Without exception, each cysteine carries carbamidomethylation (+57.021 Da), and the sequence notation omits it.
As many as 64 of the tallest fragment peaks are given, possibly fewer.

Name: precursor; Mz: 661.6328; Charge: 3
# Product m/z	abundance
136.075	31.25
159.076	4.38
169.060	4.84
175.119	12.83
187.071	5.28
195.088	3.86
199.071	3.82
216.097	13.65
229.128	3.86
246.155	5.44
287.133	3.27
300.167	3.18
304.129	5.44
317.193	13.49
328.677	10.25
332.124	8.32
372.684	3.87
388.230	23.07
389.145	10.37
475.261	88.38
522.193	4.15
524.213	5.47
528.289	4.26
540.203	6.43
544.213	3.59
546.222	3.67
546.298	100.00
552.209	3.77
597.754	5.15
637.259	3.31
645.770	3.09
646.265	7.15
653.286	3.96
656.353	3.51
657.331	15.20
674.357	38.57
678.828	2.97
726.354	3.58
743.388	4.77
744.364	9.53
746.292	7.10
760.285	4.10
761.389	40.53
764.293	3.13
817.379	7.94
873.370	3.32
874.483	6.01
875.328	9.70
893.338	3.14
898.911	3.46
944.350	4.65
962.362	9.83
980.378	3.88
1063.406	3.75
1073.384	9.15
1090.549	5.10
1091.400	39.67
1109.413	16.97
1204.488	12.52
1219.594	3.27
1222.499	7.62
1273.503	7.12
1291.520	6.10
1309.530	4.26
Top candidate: EGYGYGHESELSQASAAAR
Match probability: 0.99
Mods: none; Elemental formula: C83H123N25O32; Error: -0.0 ppm; Intensity explained: 86%; Bond coverage: 15 of 18; Species: Homo sapiens; Measured neutral mass: 1981.877 Da
Fragment matches:
136.075	imm(Y)
159.076	a2
169.060	b2-H2O
175.119	y1
187.071	b2
195.088	int GH
216.097	int SQ
229.128	y2-NH3
246.155	y2
287.133	int SQA
300.167	y3-NH3
317.193	y3
328.677	y7-H2O++
332.124	b3-H2O
372.684	y8-NH3++
388.230	y4
389.145	b4-H2O
475.261	y5
528.289	y6-H2O
546.298	y6
552.209	b5-H2O
646.265	b12-H2O++
657.331	y7-NH3
674.357	y7
678.828	y13++
744.364	y8-NH3
746.292	b7-H2O
761.389	y8
764.293	b7
817.379	y16++
875.328	b8-H2O
893.338	b8
898.911	y17++
962.362	b9-H2O
980.378	b9
1090.549	y11
1091.400	b10-H2O
1109.413	b10
1204.488	b11-H2O
1219.594	y12
1222.499	b11
1291.520	b12-H2O
1309.530	b12

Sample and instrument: The sample was prepared from Homo sapiens. Fragmentation mode: HCD.